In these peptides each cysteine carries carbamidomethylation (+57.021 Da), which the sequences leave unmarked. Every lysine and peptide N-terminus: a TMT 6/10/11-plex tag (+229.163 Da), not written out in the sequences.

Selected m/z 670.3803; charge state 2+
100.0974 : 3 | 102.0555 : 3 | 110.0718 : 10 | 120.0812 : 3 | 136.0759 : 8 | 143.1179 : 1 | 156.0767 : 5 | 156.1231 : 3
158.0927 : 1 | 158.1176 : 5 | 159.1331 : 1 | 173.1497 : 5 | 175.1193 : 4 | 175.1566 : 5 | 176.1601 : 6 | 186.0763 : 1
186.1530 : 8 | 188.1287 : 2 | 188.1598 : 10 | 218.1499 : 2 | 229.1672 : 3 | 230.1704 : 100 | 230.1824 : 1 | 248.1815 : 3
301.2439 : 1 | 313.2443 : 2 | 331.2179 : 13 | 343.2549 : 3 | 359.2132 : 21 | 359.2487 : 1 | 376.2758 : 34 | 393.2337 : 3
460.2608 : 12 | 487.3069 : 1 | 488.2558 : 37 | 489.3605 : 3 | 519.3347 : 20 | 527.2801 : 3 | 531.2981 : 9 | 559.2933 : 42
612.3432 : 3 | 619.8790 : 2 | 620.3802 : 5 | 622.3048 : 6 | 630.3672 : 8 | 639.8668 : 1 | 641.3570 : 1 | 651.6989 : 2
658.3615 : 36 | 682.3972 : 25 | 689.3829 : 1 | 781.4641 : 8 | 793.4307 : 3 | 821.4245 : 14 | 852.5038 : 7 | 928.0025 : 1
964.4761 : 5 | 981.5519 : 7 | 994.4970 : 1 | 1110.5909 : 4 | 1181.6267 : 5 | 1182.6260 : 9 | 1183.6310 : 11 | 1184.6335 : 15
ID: EEAVYE[+14.0157]K
Assignment confidence: 90%
Could also be: -
PTMs: methylation on E6 | Formula: C55[13C]8H100N10[15N]2O19 | Theoretical neutral mass: 1338.7437 Da | Backbone bonds with an ion: 6 of 6 | From protein: Titin (Ttn, A2ASS6) | Position in protein: 9947-9953 | Precursor neutral mass: 1338.746 Da | Stretches of unproven order: none
Annotated peaks: y1 = 376.2758, y2 = 519.3347, y3 = 682.3972, y4 = 781.4641, y5 = 852.5038, y6 = 981.5519, b1 = 359.2132, b2 = 488.2558, b3 = 559.2933, b4 = 658.3615, b5 = 821.4245, b6 = 964.4761, y1-17 = 359.2487, a1 = 331.2179, a2 = 460.2608, a3 = 531.2981, a4 = 630.3672, a5 = 793.4307, immonium E = 102.0555, immonium Y = 136.0759, intact tag = 230.1704

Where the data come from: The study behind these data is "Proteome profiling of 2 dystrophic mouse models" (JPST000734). Organism of origin: Mus musculus. Sample details: strain: C57BL/6 background; material: tibialis anterior muscle; health: mixed: healthy and Duchenne muscular dystrophy models; time: 80 weeks of age; multiplexed genotypes: wild type, mdx, mdx52 (3 mice each); fraction: IEF fraction 45. For digestion, trypsin was used. Acquired on Q Exactive with HCD.